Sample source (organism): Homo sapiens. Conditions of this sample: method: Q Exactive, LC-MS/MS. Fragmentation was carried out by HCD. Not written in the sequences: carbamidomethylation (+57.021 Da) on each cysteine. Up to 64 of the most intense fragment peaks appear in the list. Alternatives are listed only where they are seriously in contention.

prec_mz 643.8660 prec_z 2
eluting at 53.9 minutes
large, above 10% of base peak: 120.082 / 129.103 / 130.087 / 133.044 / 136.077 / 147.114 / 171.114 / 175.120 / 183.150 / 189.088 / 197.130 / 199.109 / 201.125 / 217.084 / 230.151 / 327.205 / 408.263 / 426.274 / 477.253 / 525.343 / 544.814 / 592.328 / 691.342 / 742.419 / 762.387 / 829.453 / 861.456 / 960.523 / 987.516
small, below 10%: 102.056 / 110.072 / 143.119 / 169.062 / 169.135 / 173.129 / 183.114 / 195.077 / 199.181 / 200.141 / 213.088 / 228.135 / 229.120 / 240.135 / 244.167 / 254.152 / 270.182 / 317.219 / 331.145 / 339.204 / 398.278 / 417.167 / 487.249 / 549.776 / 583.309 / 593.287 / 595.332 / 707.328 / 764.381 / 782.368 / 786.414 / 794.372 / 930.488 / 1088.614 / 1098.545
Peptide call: PTKVVAVDCGIK 0.99
Modifications: only the fixed ones; From protein: Carbamoyl-phosphate synthase [ammonia], mitochondrial (CPS1, P31327); Position in protein: 217-228; Taxon: Homo sapiens; Neutral mass: 1285.717 Da; Stretches of unproven order: P1-T2, V7-D8, G10-I11
Assignments: 129.103 is y1-H2O+ | 861.456 is y8+ | 762.387 is y7+ | 960.523 is y9+ | 426.274 is b4+ | 477.253 is y4+ | 327.205 is b3+ | 171.114 is a2+ | 147.114 is y1+ | 199.109 is b2+ | 408.263 is b4-H2O+ | 691.342 is y6+ | 544.814 is y10++ | 130.087 is y1-NH3+ | 133.044 is Imm-C(cam) | 525.343 is b5+ | 1088.614 is y10+ | 331.145 is internal CGI | 317.219 is y3+ | 270.182 is internal VVA | 398.278 is a4+